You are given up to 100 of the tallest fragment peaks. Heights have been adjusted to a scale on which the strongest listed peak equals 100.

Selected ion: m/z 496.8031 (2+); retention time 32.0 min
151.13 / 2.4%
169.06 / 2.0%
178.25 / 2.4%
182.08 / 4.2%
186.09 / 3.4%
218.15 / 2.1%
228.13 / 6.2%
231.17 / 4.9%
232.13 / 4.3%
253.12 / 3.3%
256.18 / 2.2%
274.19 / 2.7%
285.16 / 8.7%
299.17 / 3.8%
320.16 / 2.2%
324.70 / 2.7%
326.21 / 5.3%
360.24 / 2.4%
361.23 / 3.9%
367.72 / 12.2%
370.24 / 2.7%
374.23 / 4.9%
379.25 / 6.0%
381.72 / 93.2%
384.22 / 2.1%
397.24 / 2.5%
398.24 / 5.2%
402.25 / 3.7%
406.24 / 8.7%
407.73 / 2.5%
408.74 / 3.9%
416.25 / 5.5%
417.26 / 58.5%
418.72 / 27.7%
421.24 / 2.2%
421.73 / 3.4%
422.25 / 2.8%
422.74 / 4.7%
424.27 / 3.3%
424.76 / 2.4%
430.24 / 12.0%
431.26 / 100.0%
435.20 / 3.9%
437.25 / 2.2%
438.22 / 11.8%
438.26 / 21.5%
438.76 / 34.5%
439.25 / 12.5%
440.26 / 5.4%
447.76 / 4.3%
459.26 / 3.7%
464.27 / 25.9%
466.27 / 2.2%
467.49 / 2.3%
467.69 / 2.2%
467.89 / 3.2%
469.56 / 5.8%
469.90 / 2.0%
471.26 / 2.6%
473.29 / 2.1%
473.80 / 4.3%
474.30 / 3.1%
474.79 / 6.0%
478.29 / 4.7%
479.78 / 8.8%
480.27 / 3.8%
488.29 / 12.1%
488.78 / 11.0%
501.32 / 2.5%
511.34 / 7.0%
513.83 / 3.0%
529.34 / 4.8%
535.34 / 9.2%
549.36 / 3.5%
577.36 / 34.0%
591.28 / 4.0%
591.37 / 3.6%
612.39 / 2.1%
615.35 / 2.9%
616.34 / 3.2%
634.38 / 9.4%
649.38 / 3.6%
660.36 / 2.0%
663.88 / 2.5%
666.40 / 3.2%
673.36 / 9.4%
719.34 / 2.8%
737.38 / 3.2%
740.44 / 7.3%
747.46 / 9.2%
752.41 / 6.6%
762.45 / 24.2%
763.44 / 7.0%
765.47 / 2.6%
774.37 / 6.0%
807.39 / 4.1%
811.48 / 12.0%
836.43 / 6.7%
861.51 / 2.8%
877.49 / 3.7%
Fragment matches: 231.17 (y2+ +VI), 416.25 (y4+ +GQ), 529.34 (y5+ +I), 666.40 (y6+ +H), 765.47 (y7+ +V), 464.27 (b4+), 577.36 (b5+ +I), 634.38 (b6+ +G), 381.72 (b7++ +Q), 861.51 (b8+ +V), 431.26 (b8++), 398.24 (y4-H2O+), 422.25 (b8-H2O++), 422.74 (b8-NH3++), 549.36 (a5+), 488.29 (precursor-NH3++), 285.16 (GQV internal), 299.17 (IGQ internal)
Peptide matches: {"ARVHIGQVI": "99%"}
Mods: none; Molecular formula: C44H77N15O11; Theoretical neutral mass: 991.5927 Da; Mass error: -1.1 ppm; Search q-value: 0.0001; Order not shown by the fragments: A1-R2

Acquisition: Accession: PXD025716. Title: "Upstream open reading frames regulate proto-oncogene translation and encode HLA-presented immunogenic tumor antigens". Sample source (organism): Homo sapiens. Immunopeptidome study searching for HLA class I ligands derived from upstream open reading frames (uORFs) in malignant and benign tissues to find tumor-associated antigens. This deposit holds only benign CD34-enriched hematopoietic progenitor cells from five donors, each measured in 3 to 5 technical replicate injections. Conditions of this sample: material: CD34-enriched hematopoietic progenitor cells from mobilized blood; clinical group: benign (no hematological malignancy); extract: HLA class I peptides (W6/32 immunoaffinity); method: nano-LC-MS/MS, Orbitrap Fusion Lumos, CID, positive. No protease digestion was performed before the peptides were measured. Fragmentation type: CID.